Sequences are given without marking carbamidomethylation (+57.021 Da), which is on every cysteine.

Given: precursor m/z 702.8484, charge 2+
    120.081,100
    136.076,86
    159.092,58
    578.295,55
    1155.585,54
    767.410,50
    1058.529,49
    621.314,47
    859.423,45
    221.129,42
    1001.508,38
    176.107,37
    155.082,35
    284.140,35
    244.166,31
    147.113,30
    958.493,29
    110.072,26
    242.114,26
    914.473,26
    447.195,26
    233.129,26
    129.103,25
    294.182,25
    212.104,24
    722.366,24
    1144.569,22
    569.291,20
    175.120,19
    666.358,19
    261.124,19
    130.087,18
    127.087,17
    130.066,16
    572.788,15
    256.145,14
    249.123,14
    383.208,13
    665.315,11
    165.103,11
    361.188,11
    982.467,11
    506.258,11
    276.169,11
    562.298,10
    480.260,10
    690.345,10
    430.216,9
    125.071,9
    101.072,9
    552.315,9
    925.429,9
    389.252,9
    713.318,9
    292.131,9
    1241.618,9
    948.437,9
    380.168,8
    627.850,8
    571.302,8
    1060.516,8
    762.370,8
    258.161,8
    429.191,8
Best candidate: YPWVHNQWFK
Match confidence: 99%
PTMs: none; Chemical formula: C71H89N17O14; Monoisotopic mass: 1403.6775 Da; Precursor mass error: +3.4 ppm; Matched intensity: 50%; Backbone bonds with an ion: 8 of 9; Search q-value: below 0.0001; Taxon: Gibberella zeae; Residues whose order the peaks leave open: N6-Q7
Annotated peaks:
101.07  imm(Q)
110.07  imm(H)
120.08  imm(F)
129.10  y1-H2O
130.09  y1-NH3
136.08  imm(Y)
147.11  y1
159.09  imm(W)
233.13  a2
256.15  internal PW-CO
261.12  b2
276.17  y2-H2O
284.14  internal PW
294.18  y2
380.17  internal HNQ
383.21  internal PWV
429.19  b3-H2O
430.22  y6^2+
480.26  y3
572.79  y8^2+
621.31  y9^2+
665.32  b5-H2O
722.37  y5
762.37  internal PWVHNQ
859.42  y6
925.43  b7
958.49  y7
1144.57  y8
1241.62  y9

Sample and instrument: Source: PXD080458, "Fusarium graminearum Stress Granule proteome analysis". The sample was sourced from Fusarium graminearum. Sample conditions: extract: stress granule-enriched fraction. Digestion of the proteins employed trypsin. Data were collected on Q Exactive.